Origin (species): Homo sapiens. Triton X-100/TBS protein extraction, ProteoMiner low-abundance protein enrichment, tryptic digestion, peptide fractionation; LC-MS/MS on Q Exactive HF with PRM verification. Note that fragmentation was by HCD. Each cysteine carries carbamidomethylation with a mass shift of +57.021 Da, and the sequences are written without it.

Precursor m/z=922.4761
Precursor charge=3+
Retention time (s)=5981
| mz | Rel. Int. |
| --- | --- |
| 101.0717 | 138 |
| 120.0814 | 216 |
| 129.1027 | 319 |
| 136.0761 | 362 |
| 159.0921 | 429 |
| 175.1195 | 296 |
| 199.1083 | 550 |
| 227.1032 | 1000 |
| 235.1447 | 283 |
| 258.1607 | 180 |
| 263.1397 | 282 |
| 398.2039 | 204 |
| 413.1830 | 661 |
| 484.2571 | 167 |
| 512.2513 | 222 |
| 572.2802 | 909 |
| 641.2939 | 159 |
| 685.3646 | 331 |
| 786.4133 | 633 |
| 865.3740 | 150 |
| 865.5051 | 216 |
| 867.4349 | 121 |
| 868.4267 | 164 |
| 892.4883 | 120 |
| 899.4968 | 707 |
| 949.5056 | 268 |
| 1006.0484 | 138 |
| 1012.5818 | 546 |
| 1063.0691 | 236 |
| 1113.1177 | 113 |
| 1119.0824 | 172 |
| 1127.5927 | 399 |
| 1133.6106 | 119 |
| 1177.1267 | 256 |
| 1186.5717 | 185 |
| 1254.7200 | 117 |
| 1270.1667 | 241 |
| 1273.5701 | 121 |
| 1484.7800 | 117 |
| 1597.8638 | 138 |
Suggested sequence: PEWVENLNSVLDDNKLLTLPNGER - near certain
Modified residues: none
Calculated monoisotopic mass: 2764.4032 Da
Share of listed intensity explained: 75%
Backbone bonds with an ion: 16 of 23
Source protein: Cytoplasmic dynein 1 heavy chain 1 (DYNC1H1, Q14204)
Location: 2309-2332
Species: Homo sapiens
Assigned peaks:
  227.1032 b2
  572.2802 y5
  899.4968 y8
  413.1830 b3
  786.4133 y7
  199.1083 a2
  1012.5818 y9
  159.0921 immonium W
  1127.5927 y20 2+
  685.3646 y6
  175.1195 y1
  949.5056 y17 2+
  1177.1267 y21 2+
  1270.1667 y22 2+
  1063.0691 y19 2+
  512.2513 b4
  1119.0824 y20-NH3 2+
  484.2571 a4
  868.4267 b7
  641.2939 b5
  1597.8638 y14
  1006.0484 y18 2+
  892.4883 y16 2+
  1484.7800 y13
  1254.7200 y11